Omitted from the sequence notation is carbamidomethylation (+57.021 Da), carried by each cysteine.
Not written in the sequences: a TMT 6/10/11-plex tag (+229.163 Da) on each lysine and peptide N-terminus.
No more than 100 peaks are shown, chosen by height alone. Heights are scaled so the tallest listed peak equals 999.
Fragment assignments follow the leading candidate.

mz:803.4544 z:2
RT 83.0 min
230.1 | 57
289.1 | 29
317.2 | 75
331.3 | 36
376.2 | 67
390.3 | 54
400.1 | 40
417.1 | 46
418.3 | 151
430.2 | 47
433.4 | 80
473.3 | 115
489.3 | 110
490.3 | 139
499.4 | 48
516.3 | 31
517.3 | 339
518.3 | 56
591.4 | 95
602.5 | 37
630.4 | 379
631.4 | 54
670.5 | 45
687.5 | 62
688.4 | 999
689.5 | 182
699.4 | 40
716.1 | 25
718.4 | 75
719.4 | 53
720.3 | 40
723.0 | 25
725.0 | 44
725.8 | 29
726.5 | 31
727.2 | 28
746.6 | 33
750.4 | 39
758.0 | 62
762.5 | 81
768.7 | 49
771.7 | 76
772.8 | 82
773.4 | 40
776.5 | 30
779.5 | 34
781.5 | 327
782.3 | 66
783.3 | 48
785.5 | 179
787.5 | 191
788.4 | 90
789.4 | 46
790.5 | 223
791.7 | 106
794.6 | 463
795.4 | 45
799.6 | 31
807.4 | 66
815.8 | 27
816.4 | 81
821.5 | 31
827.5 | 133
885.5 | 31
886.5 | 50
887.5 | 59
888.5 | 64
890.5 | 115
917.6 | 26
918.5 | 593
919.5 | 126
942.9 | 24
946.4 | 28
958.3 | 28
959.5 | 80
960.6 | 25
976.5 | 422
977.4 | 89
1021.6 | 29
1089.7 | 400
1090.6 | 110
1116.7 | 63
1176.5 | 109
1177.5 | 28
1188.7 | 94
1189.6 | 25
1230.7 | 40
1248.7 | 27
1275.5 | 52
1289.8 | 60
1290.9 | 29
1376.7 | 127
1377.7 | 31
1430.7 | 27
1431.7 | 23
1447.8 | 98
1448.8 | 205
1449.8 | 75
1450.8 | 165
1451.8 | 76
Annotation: y(1) +K (376.2) | y(2) +G (433.4) | y(3) +G (490.3) | y(4) +T (591.4) | y(5) +P (688.4) | y(6) +Q (816.4) | y(7) +C (976.5) | y(8) +L (1089.7) | y(9) +V (1188.7) | y(10) +T (1289.8) | b(1) +S (317.2) | b(2) +T (418.3) | b(3) +V (517.3) | b(4) +L (630.4) | b(5) +C (790.5) | b(6) +Q (918.5) | b(8) +PT (1116.7) | b(10) +GG (1230.7) | y(3)-NH3 (473.3) | y(5)-H2O (670.5) | y(7)-NH3 (959.5) | b(3)-H2O (499.4) | a(2) (390.3) | a(4) (602.5) | a(5) (762.5) | a(6) (890.5) | parent-H2O(2+) (794.6) | b(3)+i (518.3) | b(4)+i (631.4) | y(5)+i (689.5) | b(6)+i (919.5) | y(7)-NH3+i (960.6) | y(7)+i (977.4) | y(8)+i (1090.6) | y(9)+i (1189.6) | y(10)+i (1290.9)
Peptide call: STVLCQPTGGK 99%
Formula: C63[13C]8H122N16[15N]2O21S; Monoisotopic mass: 1604.8962 Da; Precursor error: -1.2 ppm; Explained intensity: 60%; Backbone bonds with an ion: 10 of 10; Precursor neutral mass: 1604.894 Da

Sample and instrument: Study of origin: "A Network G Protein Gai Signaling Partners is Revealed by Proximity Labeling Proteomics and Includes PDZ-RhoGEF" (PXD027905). The sample derives from Homo sapiens. Digestion of the proteins employed trypsin. Instrument: Orbitrap Fusion (fragmentation by CID). Low-resolution MS/MS; allow 0.5 m/z on fragment masses.